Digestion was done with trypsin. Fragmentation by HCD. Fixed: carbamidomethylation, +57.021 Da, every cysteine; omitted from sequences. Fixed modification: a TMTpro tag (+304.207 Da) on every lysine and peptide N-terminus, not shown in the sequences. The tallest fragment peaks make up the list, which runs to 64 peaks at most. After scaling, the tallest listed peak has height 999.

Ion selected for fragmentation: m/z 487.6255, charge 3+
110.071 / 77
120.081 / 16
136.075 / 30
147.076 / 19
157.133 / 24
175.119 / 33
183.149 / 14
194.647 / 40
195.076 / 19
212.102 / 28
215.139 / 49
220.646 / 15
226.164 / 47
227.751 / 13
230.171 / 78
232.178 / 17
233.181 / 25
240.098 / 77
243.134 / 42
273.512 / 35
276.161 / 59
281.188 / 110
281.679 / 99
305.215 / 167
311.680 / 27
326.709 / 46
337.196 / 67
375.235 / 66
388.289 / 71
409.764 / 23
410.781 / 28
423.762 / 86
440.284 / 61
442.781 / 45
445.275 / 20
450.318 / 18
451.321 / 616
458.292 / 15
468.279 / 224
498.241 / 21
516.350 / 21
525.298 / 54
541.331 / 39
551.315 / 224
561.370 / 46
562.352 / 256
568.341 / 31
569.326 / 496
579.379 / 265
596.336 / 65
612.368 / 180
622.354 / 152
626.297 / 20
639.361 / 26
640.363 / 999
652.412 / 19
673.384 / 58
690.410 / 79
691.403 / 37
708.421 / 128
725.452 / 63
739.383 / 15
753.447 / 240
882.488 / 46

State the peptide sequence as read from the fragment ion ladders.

Converting the precursor at m/z 487.6255 (3+) to neutral mass gives 1459.855 Da.

y ladder, read from the C-terminal end, beginning with water plus a proton (19.018):
y1 451.321: +432.303 = K(+304.21)
y2 579.379: +128.058 = Q
y3 708.421: +129.042 = E
MH+ exceeds the last y ion by 752.44, corresponding to an unread stretch

b ions in order from the N-terminus, measured from a proton (1.007):
b1 468.279: +467.272 = Y with the terminal +304.21
b2 569.326: +101.047 = T
b3 640.363: +71.037 = A
b4 753.447: +113.084 = L/I
b5 882.488: +129.041 = E
MH+ less water exceeds the last b ion by 560.36, corresponding to a mass that would fit K(+304.21) + Q

Peptide matched to the spectrum: YTALEQK, computed mass 1459.853 Da. Caveat: nothing in these steps tells L from I.

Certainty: almost certain, 99%
Assigned peaks: b3 = 640.363, y1 = 451.321, b2 = 569.326, y2 = 579.379, y2-NH3 = 562.352, b4 = 753.447, b1 = 468.279, b2-H2O = 551.315, a3 = 612.368, tag ion = 305.215, b3-H2O = 622.354, y3 = 708.421, y2-NH3 2+ = 281.679, y3-H2O = 690.410, a4 = 725.452, a1 = 440.284, int LE-CO = 215.139, y1 2+ = 226.164, b5 = 882.488, y2-H2O = 561.370, int LE = 243.134, a2 = 541.331, immonium Y = 136.075